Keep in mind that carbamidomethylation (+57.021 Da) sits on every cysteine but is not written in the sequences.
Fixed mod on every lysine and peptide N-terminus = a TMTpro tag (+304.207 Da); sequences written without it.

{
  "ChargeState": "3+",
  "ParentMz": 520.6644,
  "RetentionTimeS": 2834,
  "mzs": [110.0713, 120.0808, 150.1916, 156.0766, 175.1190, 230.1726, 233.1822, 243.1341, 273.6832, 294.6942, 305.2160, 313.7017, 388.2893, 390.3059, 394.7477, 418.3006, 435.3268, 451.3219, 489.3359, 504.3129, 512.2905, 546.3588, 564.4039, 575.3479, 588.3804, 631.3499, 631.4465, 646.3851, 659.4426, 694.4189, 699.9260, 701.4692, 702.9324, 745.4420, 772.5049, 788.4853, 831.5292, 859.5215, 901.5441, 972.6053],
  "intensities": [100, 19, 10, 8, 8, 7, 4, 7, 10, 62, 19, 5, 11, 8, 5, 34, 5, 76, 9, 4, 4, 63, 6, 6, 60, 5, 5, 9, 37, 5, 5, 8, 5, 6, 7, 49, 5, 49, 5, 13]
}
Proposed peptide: LQLEAIHK
Confidence: secure, 99%
Molecular formula: C59[13C]14H124N14[15N]4O18 | Theoretical neutral mass: 1558.9692 Da | Explained intensity: 79% | Source protein: General transcription factor 3C polypeptide 2 (GTF3C2, Q8WUA4) | Precursor neutral mass: 1558.971 Da | Order not fixed by the main ion series: none
Identified fragments: imm(H) (110.0713), y1 (451.3219), b2 (546.3588), y2²⁺ (294.6942), y2 (588.3804), b5 (859.5215), b4 (788.4853), b3 (659.4426), b1 (418.3006), tag ion (305.2160), b6 (972.6053), y3 (701.4692), a1 (390.3059), y4 (772.5049), int. LE (243.1341), y5 (901.5441), a5 (831.5292), a3 (631.4465)

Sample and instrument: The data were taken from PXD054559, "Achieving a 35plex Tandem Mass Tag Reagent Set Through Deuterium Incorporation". The sample analysed here came from Homo sapiens. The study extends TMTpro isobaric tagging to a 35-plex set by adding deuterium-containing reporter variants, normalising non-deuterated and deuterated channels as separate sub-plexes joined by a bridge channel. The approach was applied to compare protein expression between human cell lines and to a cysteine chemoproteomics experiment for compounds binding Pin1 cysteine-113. Sample details: material: cells. Cleavage enzyme: trypsin. The peptide ions were fragmented by HCD.